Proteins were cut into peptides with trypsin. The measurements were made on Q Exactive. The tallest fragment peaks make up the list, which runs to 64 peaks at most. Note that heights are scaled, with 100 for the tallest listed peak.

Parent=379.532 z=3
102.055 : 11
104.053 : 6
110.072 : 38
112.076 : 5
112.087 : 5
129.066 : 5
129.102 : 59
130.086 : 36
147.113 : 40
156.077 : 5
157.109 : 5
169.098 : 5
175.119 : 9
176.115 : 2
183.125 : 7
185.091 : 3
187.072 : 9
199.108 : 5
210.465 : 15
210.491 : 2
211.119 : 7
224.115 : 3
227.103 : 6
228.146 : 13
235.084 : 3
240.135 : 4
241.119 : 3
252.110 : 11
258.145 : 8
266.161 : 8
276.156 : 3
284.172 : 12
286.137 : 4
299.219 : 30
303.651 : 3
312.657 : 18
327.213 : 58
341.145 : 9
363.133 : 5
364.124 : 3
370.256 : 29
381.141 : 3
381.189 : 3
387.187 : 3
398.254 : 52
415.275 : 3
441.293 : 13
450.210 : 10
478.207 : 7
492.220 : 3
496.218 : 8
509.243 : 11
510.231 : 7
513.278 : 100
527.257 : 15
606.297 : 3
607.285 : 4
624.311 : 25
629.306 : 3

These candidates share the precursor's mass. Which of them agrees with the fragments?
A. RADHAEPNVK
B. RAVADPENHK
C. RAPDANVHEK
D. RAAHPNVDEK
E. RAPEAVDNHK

B, sequence RAVADPENHK.

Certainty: secure, 99%
Assignments:
b5 513.28
y1-H2O 129.10
b3 327.21
b4 398.25
y1 147.11
imm(H) 110.07
y1-NH3 130.09
a3 299.22
a4 370.26
y5 624.31
y5 2+ 312.66
y4 527.26
b2 228.15
y2 284.17
int(NH) 252.11
imm(E) 102.06
y4-H2O 509.24
int(PEN) 341.15
int(AD) 187.07
y2-H2O 266.16
y4-NH3 510.23
b2-NH3 211.12
int(PENH) 478.21
int(PE) 227.10
int(PE-CO) 199.11
imm(R-NH3) 112.09
y5-NH3 607.29
y5-H2O 606.30
y3-NH3 381.19
int(NH-CO) 224.12
y5-H2O 2+ 303.65